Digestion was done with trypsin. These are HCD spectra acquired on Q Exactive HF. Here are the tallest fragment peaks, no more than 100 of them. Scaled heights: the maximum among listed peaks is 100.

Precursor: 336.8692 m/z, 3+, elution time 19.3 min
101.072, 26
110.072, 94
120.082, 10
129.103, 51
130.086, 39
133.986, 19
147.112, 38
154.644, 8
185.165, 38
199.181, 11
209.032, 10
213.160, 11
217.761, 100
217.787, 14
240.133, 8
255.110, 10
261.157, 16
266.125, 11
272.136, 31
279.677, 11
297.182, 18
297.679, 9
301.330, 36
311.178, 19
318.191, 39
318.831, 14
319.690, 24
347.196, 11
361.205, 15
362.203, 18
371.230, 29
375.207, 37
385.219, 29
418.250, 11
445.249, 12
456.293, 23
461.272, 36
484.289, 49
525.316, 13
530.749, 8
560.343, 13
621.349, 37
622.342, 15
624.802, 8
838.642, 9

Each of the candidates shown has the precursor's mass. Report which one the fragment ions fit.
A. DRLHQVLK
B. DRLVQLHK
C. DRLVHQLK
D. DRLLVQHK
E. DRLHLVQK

Pick C, DRLVHQLK. How many b and y ions match? 4 for A, 5 for B, 8 for C, 3 for D and 4 for E.

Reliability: 99%
What each peak is: 101.072 imm(Q); 110.072 imm(H); 129.103 y1-H2O; 130.086 y1-NH3; 147.112 y1; 255.110 b2-NH3; 272.136 b2; 311.178 b5++; 371.230 y3-NH3; 375.207 b6++; 385.219 b3; 456.293 a4; 484.289 b4; 525.316 y4; 621.349 b5